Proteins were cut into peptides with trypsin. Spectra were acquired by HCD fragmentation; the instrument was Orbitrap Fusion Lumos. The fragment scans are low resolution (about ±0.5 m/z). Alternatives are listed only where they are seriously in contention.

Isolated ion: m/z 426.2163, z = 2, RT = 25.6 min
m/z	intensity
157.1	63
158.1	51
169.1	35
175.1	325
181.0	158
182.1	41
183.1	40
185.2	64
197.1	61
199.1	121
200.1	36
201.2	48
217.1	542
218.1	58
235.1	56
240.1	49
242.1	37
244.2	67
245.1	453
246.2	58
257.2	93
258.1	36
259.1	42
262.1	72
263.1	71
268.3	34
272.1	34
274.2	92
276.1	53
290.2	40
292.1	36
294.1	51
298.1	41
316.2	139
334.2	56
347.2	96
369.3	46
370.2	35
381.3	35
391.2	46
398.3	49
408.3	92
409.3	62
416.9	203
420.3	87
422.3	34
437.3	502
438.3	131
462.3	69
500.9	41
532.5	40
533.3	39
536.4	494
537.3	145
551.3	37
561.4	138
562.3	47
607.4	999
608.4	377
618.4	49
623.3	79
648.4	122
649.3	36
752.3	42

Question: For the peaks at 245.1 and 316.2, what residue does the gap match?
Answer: Delta = 71.1; match: alanine (A) (residue mass 71.0).

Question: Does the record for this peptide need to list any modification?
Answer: No, none to report.

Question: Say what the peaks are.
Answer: 607.4 [y5] | 217.1 [a2] | 437.3 [y3] | 536.4 [y4] | 245.1 [b2] | 608.4 [y5 isotope] | 175.1 [y1] | 537.3 [y4 isotope] | 316.2 [b3] | 438.3 [y3 isotope] | 257.2 [y2-17] | 274.2 [y2] | 420.3 [y3-17] | 298.1 [b3-18]

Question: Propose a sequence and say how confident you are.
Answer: DEAVYVR - 0.98

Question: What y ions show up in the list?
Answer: y1, y2, y3, y4 and y5.